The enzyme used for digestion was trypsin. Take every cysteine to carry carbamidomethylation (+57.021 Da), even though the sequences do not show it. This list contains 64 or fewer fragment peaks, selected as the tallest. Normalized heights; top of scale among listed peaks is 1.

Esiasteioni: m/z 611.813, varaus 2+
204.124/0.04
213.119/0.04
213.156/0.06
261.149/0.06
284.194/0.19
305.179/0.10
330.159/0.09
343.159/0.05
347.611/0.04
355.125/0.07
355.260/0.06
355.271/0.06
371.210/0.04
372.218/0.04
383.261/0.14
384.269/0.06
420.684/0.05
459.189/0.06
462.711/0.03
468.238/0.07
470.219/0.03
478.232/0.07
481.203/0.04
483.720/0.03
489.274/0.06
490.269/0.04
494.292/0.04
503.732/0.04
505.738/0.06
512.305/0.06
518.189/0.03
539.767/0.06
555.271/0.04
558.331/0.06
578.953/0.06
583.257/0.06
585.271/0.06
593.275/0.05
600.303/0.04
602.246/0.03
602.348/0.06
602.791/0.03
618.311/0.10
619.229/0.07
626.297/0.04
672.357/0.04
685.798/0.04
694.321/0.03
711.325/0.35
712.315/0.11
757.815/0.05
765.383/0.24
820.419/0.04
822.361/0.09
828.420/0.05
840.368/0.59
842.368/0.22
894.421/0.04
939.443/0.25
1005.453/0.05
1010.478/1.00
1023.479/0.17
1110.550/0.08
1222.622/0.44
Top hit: LVAVEQDYTGK [confident]
PTMs: none
Formula: C54H87N13O19
Explained intensity: 56%
Cleavages seen: 8 of 10
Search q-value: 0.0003
Cleavage: one end was not made by the enzyme
Stretches of unproven order: T9-K11
Interpreted peaks: b2 (213.156), b3 (284.194), y3 (305.179), b4 (383.261), y7++ (420.684), y4 (468.238), y8++ (470.219), b5-H2O (494.292), y9++ (505.738), b5 (512.305), y10++ (555.271), y5 (583.257), y6 (711.325), y7-H2O (822.361), y7 (840.368), y8 (939.443), y9 (1010.478), precursor (1222.622)